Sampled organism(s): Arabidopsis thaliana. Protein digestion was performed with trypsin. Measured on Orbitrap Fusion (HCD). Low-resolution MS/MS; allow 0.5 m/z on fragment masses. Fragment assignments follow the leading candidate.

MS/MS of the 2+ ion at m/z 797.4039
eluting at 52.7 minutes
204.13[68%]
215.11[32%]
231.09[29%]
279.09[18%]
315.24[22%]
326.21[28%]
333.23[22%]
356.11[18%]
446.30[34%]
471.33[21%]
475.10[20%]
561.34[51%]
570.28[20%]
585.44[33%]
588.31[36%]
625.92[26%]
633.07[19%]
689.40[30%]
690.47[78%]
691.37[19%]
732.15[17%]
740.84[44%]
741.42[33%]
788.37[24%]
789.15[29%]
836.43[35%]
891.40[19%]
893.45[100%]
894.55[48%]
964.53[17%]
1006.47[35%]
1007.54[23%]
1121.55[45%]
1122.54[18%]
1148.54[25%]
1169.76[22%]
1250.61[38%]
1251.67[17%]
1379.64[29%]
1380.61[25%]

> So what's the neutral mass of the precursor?
1592.793 Da = 2 × (m/z − 1.00728).

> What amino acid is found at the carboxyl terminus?
Lysine, i.e. K.

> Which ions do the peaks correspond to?
m/z 204.13: y2 +GK
m/z 333.23: y3 +E
m/z 446.30: y4 +L
m/z 561.34: y5 +D
m/z 689.40: y6 +K
m/z 836.43: y7 +F
m/z 893.45: y8 +G
m/z 1006.47: y9 +L
m/z 1121.55: y10 +D
m/z 1250.61: y11 +E
m/z 625.92: y11^2
m/z 1379.64: y12 +E
m/z 690.47: y12^2
m/z 740.84: y13^2 +T
m/z 215.11: b2 +LT
m/z 588.31: b5 +EED
m/z 1148.54: b10
m/z 315.24: y3-18
m/z 326.21: b3-18
m/z 570.28: b5-18
m/z 788.37: parent-18^2
m/z 789.15: parent-17^2
m/z 894.55: y8 iso1
m/z 1007.54: y9 iso1
m/z 1122.54: y10 iso1
m/z 1251.67: y11 iso1
m/z 1380.61: y12 iso1

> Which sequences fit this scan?
1. LTEEDLGFKDLEGK 99%